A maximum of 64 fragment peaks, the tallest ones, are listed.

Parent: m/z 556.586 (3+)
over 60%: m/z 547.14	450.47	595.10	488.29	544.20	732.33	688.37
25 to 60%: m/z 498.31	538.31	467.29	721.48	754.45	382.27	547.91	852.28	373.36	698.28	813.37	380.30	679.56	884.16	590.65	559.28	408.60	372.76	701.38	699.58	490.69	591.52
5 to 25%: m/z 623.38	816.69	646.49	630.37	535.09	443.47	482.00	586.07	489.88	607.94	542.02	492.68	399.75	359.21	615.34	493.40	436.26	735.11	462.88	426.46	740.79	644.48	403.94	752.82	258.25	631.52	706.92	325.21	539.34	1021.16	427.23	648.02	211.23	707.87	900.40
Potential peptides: {"VNS(+79.97)VQLMQEADPTR": 0.99}
PTMs: phosphorylation on S3
Chemical formula: C65H111N20O27PS
Monoisotopic mass: 1666.7386 Da
Explained intensity: 33%
Bonds covered: 8 of 13
Observed mass: 1666.736 Da
Labelled peaks:
ion	m/z
y2-18	258.25
y3	373.36
b4-98	382.27
y7^2	408.60
y4	488.29
b8^2	490.69
b10-98^2	542.02
y5	559.28
b10^2	590.65
y10^2	595.10
b6-98	623.38
y11^2	644.48
b12-98^2	648.02
y6	688.37
b13-98^2	698.28
b6	721.48
b7	852.28

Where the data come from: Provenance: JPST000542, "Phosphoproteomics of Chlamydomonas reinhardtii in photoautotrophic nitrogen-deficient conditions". The study asks which phosphorylation events depend on the kinase TAR1 in Chlamydomonas reinhardtii under photoautotrophic nitrogen-deficient conditions with air containing 5% CO2. Wild type, the tar1-1 mutant and a third line (C1, probably a complemented line) were sampled at 0, 0.5 and 6 h, with four replicates each, for phosphoproteomics. Phosphopeptide-enriched digests of Chlamydomonas cells analysed by LC-MS/MS on an LTQ Orbitrap. Recorded for this sample: organism: Chlamydomonas reinhardtii; material: cells; genotype: wild type; medium: photoautotrophic, nitrogen-deficient, air with 5% CO2. The peptides come from proteins digested with trypsin. MS instrument: LTQ Orbitrap. Low-resolution MS/MS; allow 0.5 m/z on fragment masses.